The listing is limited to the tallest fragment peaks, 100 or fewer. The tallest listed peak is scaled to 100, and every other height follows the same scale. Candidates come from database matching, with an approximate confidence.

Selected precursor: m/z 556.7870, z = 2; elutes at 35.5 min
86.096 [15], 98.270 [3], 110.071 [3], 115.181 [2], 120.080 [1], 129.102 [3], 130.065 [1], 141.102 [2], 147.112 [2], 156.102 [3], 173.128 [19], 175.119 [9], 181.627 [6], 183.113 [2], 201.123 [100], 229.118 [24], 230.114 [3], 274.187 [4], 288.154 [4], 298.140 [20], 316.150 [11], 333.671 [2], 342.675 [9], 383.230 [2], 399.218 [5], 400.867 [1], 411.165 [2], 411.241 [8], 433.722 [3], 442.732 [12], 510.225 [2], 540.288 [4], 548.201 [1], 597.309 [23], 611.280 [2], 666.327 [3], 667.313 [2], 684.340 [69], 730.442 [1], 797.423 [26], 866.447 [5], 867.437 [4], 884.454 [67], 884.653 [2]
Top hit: DISLSGEHVR
P(correct): 0.99
Other possibilities: none
Chemical formula: C46H77N15O17
Theoretical neutral mass: 1111.5622 Da
Error: -2.5 ppm
Share of listed intensity explained: 88%
Observed mass: 1111.559 Da
Residues whose order the peaks leave open: D1-I2
Peaks accounted for:
86.096 immonium L/I
110.071 immonium H
175.119 y1+
201.123 a2+
229.118 b2+
274.187 y2+
288.154 a3+
298.140 b3-H2O+
316.150 b3+
333.671 y6-H2O++
342.675 y6++
399.218 y7++
411.241 y3+
433.722 y8-H2O++
442.732 y8++
540.288 y4+
597.309 y5+
666.327 y6-H2O+
667.313 y6-NH3+
684.340 y6+
797.423 y7+
866.447 y8-H2O+
867.437 y8-NH3+
884.454 y8+

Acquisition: Source species: Arabidopsis thaliana. The sample: genotype: DCS3 overexpression (HA tag); treatment: immunoprecipitation bait DCS3 (HA tag). Peptides were generated by digestion with trypsin. Instrument: Orbitrap Fusion (fragmentation by HCD).